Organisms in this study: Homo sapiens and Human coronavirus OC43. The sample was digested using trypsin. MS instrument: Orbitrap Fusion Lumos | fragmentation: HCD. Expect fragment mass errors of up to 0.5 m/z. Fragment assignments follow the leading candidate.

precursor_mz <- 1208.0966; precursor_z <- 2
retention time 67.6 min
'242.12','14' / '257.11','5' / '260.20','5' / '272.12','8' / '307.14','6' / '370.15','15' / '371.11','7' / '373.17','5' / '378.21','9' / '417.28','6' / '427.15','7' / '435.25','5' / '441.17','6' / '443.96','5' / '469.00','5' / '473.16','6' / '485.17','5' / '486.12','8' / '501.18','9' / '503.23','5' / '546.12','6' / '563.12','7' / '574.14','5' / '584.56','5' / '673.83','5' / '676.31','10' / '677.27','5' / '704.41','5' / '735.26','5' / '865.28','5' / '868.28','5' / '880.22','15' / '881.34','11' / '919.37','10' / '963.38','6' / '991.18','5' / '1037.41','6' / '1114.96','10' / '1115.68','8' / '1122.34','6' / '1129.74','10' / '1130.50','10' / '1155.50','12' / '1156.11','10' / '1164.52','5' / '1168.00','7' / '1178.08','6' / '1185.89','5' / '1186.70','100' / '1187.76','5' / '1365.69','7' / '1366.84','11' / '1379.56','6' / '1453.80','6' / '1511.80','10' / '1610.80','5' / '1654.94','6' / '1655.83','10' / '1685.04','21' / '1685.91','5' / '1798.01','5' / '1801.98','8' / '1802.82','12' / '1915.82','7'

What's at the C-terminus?
It is lysine (K).

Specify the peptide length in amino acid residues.
A total of 20 residues.

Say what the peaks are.
y2 +C(+57.02)K (307.14), y3 +Q (435.25), y4 +Q (563.12), y5 +L (676.31), y7 +GF (880.22), y11 (1365.69), b2 +LQ (242.12), b3 +Q (370.15), b4 +M (501.18), b8 (963.38), y3-18 (417.28), y4-17 (546.12), a4 (473.16), y5 isotope (677.27)

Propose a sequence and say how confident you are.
{"LQQMLFSDSPFLQGFLQQC(+57.02)K": "99%"}

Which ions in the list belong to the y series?
y2, y3, y4, y5, y7 and y11.

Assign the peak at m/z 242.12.
m/z 242.12 is identified as b2, representing the first 2 residues (LQ), charge 1+.

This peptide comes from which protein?
Protein Aster-A (GRAMD1A, Q96CP6, Homo sapiens), residues 383 to 402.

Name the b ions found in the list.
b2, b3, b4 and b8.